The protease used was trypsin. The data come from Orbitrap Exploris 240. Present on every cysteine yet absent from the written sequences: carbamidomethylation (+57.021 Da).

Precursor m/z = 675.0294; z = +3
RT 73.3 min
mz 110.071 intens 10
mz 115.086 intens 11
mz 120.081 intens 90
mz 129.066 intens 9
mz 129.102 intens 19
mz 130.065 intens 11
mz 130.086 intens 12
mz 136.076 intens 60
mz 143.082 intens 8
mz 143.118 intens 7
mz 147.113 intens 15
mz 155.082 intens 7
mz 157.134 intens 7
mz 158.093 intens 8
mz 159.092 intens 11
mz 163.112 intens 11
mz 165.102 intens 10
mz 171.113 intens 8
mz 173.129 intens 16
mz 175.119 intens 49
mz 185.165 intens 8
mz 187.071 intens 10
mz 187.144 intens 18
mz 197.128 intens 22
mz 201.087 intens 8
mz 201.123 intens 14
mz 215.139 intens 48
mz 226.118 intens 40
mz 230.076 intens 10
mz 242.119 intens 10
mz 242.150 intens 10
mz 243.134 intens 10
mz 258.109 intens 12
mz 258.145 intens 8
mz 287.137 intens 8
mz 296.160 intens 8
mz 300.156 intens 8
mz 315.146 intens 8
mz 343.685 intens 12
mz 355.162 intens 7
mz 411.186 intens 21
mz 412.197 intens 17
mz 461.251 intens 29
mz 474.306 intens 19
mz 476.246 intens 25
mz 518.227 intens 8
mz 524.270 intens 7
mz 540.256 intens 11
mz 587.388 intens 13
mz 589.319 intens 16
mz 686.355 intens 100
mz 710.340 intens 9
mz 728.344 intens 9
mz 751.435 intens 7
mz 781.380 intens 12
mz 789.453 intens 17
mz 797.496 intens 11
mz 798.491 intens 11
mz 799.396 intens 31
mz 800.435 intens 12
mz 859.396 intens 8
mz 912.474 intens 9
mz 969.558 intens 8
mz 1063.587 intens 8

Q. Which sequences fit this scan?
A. EIADLGEALAAAVIPQWQK, probability 90%

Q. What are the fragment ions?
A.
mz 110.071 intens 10 ?
mz 115.086 intens 11 ?
mz 120.081 intens 90 ?
mz 129.066 intens 9 ?
mz 129.102 intens 19 y1-18
mz 130.065 intens 11 ?
mz 130.086 intens 12 y1-17
mz 136.076 intens 60 ?
mz 143.082 intens 8 ?
mz 143.118 intens 7 ?
mz 147.113 intens 15 y1
mz 155.082 intens 7 ?
mz 157.134 intens 7 ?
mz 158.093 intens 8 ?
mz 159.092 intens 11 immonium W
mz 163.112 intens 11 ?
mz 165.102 intens 10 ?
mz 171.113 intens 8 ?
mz 173.129 intens 16 ?
mz 175.119 intens 49 ?
mz 185.165 intens 8 ?
mz 187.071 intens 10 ?
mz 187.144 intens 18 ?
mz 197.128 intens 22 ?
mz 201.087 intens 8 ?
mz 201.123 intens 14 ?
mz 215.139 intens 48 a2
mz 226.118 intens 40 ?
mz 230.076 intens 10 ?
mz 242.119 intens 10 ?
mz 242.150 intens 10 AAV internal
mz 243.134 intens 10 b2
mz 258.109 intens 12 GEA internal
mz 258.145 intens 8 y2-17
mz 287.137 intens 8 ?
mz 296.160 intens 8 b3-18
mz 300.156 intens 8 IAD internal
mz 315.146 intens 8 ?
mz 343.685 intens 12 y5(2+)
mz 355.162 intens 7 ?
mz 411.186 intens 21 b4-18
mz 412.197 intens 17 PQW internal
mz 461.251 intens 29 y3
mz 474.306 intens 19 ?
mz 476.246 intens 25 ?
mz 518.227 intens 8 ?
mz 524.270 intens 7 b5-18
mz 540.256 intens 11 PQWQ internal
mz 587.388 intens 13 ?
mz 589.319 intens 16 y4
mz 686.355 intens 100 y5
mz 710.340 intens 9 b7-18
mz 728.344 intens 9 b7
mz 751.435 intens 7 ?
mz 781.380 intens 12 b8-18
mz 789.453 intens 17 y15-17(2+)
mz 797.496 intens 11 ?
mz 798.491 intens 11 ?
mz 799.396 intens 31 b8
mz 800.435 intens 12 ?
mz 859.396 intens 8 ?
mz 912.474 intens 9 b9
mz 969.558 intens 8 y8
mz 1063.587 intens 8 ?